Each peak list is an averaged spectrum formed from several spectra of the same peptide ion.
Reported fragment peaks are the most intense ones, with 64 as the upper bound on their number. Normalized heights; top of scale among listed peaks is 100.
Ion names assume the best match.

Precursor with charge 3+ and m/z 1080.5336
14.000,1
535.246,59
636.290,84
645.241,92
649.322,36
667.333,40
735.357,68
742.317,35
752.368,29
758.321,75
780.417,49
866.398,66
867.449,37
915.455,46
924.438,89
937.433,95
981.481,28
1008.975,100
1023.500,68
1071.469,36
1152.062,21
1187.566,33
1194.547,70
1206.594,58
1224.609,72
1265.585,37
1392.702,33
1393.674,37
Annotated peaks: 535.246 [y4]; 636.290 [y5]; 735.357 [y6]; 866.398 [y7]; 937.433 [y8]; 1194.547 [y10]; 1265.585 [y11]; 667.333 [b6]; 780.417 [b7]; 867.449 [b8]; 981.481 [b10]; 1224.609 [b13]; 1392.702 [b15]; 649.322 [b6-H2O]; 1206.594 [b13-H2O]
Leading candidate: YFIGSVLSGGGSVPAPQASAQAWAAMVTEMQK (prob. 0.90)
Formula: C144H223N37O44S2
Calculated monoisotopic mass: 3238.5791 Da
Share of listed intensity explained: 56%
Bonds covered: 13 of 31
Stretches of unproven order: Y1-V6, G11-V13, P14-A15, P16-Q21, W23-A24, E29-K32

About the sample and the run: Source organism: Zea mays. Precursor fragmentation: CID.